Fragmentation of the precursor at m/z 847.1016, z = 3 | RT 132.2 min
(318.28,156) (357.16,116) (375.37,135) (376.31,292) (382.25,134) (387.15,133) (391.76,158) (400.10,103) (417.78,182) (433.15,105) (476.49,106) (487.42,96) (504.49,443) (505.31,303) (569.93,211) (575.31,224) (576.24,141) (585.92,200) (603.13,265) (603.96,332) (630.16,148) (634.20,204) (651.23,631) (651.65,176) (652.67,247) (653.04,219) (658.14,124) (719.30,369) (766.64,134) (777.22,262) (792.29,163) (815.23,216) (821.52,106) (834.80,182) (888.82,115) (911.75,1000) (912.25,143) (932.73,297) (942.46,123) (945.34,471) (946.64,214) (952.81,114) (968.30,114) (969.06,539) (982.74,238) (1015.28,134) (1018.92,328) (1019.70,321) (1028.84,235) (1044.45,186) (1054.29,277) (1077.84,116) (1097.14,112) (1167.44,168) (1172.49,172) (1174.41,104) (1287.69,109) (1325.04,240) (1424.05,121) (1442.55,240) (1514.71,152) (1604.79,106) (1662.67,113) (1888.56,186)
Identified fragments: 376.31 is y1, 433.15 is b4, 504.49 is y2, 575.31 is a6, 603.13 is b6, 651.23 is y3, 815.23 is b8, 821.52 is y5, 888.82 is b17++, 911.75 is y14++, 912.25 is b9-H2O, 945.34 is b18++, 969.06 is y15++, 1018.92 is b19++, 1054.29 is y17++, 1442.55 is b14
Plausible peptides:
* DVFAGIDPDLGDQVEFGLFQK[TMT6plex] [confident]
Modifications: a TMT 6/10/11-plex tag on K21 | Formula: C114[13C]4H176N25[15N]O36 | From protein: Photosystem II CP47 reaction center protein (psbB, B1X541) | Measured neutral mass: 2538.283 Da

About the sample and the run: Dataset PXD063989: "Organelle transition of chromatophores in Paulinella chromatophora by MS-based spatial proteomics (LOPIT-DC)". The sample is from Paulinella chromatophora. Experimental condition: material: cells; channels: 10 differential centrifugation fractions plus whole cell lysate. Proteins were proteolysed with trypsin. Which instrument and fragmentation? Orbitrap Fusion Lumos and CID. Expect fragment mass errors of up to 0.5 m/z.